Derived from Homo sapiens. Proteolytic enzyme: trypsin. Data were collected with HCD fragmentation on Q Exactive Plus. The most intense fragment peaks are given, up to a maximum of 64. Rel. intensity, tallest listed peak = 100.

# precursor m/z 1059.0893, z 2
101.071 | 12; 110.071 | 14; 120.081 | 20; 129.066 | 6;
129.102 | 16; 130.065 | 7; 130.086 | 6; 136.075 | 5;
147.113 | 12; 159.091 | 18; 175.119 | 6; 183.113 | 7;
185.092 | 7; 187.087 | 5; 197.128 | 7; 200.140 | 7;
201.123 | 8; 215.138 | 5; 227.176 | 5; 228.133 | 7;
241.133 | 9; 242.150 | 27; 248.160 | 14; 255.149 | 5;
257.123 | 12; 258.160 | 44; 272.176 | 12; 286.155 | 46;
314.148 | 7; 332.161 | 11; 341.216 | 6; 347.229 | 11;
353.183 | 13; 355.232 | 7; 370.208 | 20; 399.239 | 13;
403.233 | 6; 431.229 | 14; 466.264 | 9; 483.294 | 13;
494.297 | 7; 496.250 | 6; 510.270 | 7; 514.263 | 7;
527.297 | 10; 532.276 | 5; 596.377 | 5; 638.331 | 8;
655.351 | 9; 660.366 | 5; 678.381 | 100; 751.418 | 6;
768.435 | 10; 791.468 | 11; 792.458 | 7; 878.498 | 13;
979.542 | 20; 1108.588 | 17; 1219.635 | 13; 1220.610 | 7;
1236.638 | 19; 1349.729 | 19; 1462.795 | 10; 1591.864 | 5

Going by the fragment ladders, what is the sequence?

Precursor record: m/z 1059.0893 | charge 2+ | neutral mass 2116.164 Da.

From a start of water plus a proton (19.018), the y ions read from the C-terminal end:
y1 147.113: +128.095 = K
y2 248.160: +101.047 = T
y3 347.229: +99.069 = V
y4 494.297: +147.068 = F
y6 678.381: +184.084 = perhaps P + S (order unknown)
y7 791.468: +113.087 = L/I
y8 878.498: +87.030 = S
y9 979.542: +101.044 = T
y10 1108.588: +129.046 = E
y11 1236.638: +128.050 = Q
y12 1349.729: +113.091 = L/I
Last y ion to whole peptide (MH+): 767.44 = an open gap

b ladder, read from the N-terminal end, beginning with a proton (1.007):
b2 286.155: +285.148 = perhaps E + R, or V + W (order unknown)
b3 399.239: +113.084 = L/I
b4 527.297: +128.058 = Q
b5 655.351: +128.054 = Q
b6 768.435: +113.084 = L/I

These steps get as far as [285.148]LQQLLQETSL[184.084]FVTK, leaving the gaps open. L stands for leucine or isoleucine, which have the same mass.

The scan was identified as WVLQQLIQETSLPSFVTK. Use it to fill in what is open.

WV weighs 285.148, for the gap of 285.148.
PS weighs 184.085, for the gap of 184.084.
Whole peptide: calculated 2116.157 Da, measured 2116.164.

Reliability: firm
Labelled peaks: {"147.113": "y1", "248.160": "y2", "347.229": "y3", "494.297": "y4", "678.381": "y6", "791.468": "y7", "878.498": "y8", "979.542": "y9", "1108.588": "y10", "1236.638": "y11", "1349.729": "y12", "286.155": "b2", "399.239": "b3", "527.297": "b4", "655.351": "b5", "768.435": "b6", "129.102": "y1-H2O", "130.086": "y1-NH3", "660.366": "y6-H2O", "510.270": "b4-NH3", "638.331": "b5-NH3", "751.418": "b6-NH3", "258.160": "a2", "183.113": "internal SL-H2O", "185.092": "internal PS", "201.123": "internal SL", "227.176": "internal LI", "242.150": "internal LQ", "257.123": "internal QQ", "314.148": "internal PSF-H2O", "332.161": "internal PSF", "341.216": "internal VLQ", "355.232": "internal QLI", "370.208": "internal LQQ", "431.229": "internal PSFV", "483.294": "internal LQQL", "532.276": "internal PSFVT", "101.071": "imm. Q", "120.081": "imm. F", "159.091": "imm. W"}